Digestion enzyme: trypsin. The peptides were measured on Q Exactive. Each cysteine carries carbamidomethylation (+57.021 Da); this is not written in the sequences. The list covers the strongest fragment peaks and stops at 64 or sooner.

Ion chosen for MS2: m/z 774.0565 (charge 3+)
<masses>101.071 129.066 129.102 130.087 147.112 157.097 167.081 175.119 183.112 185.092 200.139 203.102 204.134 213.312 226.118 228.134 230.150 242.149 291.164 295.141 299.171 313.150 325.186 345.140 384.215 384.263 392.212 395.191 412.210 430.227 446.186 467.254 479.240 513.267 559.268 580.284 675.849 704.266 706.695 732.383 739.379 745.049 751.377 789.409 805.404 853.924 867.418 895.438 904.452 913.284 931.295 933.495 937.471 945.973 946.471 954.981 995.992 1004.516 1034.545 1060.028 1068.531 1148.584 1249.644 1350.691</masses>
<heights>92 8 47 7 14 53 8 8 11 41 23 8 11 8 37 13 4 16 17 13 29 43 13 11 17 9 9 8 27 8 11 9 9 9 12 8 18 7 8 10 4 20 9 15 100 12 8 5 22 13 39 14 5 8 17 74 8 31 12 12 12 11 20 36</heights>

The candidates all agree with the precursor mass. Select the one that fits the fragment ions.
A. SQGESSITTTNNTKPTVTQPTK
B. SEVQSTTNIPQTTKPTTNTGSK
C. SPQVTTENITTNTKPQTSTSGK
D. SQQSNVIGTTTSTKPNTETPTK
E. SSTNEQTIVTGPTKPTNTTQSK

Result: C, SPQVTTENITTNTKPQTSTSGK.

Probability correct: 99%
Peaks accounted for: 101.071 is imm(Q); 129.102 is y1-H2O; 130.087 is y1-NH3; 147.112 is y1; 157.097 is a2; 167.081 is b2-H2O; 185.092 is b2; 200.139 is int. QV-CO; 203.102 is int. TT; 204.134 is y2; 226.118 is int. PQ; 228.134 is int. QV; 230.150 is int. TK; 291.164 is y3; 295.141 is b3-H2O; 313.150 is b3; 325.186 is int. PQV; 345.140 is int. TEN; 392.212 is y4; 395.191 is b4-NH3; 430.227 is int. QVTT; 446.186 is int. TTEN; 467.254 is y9++; 479.240 is y5; 513.267 is b5; 580.284 is y6; 675.849 is y13++; 732.383 is y14++; 745.049 is y21+++; 789.409 is y15++; 805.404 is y8; 853.924 is y16++; 895.438 is y17-H2O++; 904.452 is y17++; 933.495 is y9; 945.973 is y18-H2O++; 946.471 is y18-NH3++; 954.981 is y18++; 995.992 is y19-NH3++; 1004.516 is y19++; 1034.545 is y10; 1060.028 is y20-NH3++; 1068.531 is y20++; 1148.584 is y11; 1249.644 is y12; 1350.691 is y13